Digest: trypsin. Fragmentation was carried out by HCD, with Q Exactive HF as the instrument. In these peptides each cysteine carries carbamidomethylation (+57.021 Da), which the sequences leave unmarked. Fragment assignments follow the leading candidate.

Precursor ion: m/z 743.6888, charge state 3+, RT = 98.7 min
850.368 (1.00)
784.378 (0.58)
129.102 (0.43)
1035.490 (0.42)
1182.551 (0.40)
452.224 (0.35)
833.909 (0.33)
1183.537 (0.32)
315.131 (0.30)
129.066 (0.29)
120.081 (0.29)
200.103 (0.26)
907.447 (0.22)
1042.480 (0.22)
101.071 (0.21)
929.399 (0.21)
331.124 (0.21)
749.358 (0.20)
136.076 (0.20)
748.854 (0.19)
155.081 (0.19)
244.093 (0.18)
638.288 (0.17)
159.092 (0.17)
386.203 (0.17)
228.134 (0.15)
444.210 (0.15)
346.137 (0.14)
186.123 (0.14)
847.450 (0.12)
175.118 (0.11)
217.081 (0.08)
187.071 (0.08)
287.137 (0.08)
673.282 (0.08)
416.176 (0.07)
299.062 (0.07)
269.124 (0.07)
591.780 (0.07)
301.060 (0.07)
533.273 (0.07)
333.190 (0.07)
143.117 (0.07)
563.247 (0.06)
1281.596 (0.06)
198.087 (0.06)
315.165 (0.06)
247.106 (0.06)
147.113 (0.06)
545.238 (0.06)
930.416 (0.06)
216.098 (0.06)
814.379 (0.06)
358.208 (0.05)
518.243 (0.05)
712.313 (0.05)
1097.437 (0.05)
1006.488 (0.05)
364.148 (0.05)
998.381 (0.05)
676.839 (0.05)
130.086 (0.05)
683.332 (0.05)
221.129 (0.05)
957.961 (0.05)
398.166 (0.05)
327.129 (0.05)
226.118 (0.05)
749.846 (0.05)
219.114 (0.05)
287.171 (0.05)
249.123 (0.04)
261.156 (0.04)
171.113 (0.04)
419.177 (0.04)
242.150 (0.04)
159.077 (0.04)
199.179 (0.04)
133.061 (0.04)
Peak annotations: 101.071 a(2), 120.081 immonium F, 129.066 b(2), 136.076 immonium Y, 143.117 internal VA-CO, 159.077 internal SA, 171.113 internal VA, 175.118 y(1), 186.123 internal GK, 187.071 internal AD, 198.087 internal AGS-H2O, 200.103 b(3), 216.098 internal AGS, 217.081 internal DT, 221.129 internal TF-CO, 228.134 internal VAG, 244.093 internal GAD, 249.123 internal TF, 287.137 a(4), 315.131 b(4), 315.165 internal VAGS, 333.190 internal FGK, 346.137 internal DTF-H2O, 364.148 internal DTF, 398.166 b(5)-H2O, 416.176 b(5), 452.224 y(4), 518.243 y(10)^2, 545.238 b(6)-H2O, 563.247 b(6), 591.780 y(11)^2, 638.288 y(6), 676.839 y(13)^2, 748.854 y(15)^2, 749.358 y(15)^2 M+1, 784.378 y(16)^2, 833.909 y(17)^2, 850.368 y(8), 907.447 y(18)^2, 930.416 b(11)-H2O, 957.961 y(19)^2, 1006.488 y(20)-H2O^2, 1035.490 y(10), 1042.480 y(21)-NH3^2, 1182.551 y(11)
Potential peptides:
#1 AGADTFVAGSAVFGKPDADGGYR - 0.99
Chemical formula: C98H145N27O33
Calculated mass: 2228.0498 Da
Matched intensity: 70%
Backbone bonds with an ion: 14 of 22
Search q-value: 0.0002
Order not shown by the fragments: A1-G2, G9-S10, A11-V12, G14-K15, P16-D17, A18-D19, G20-Y22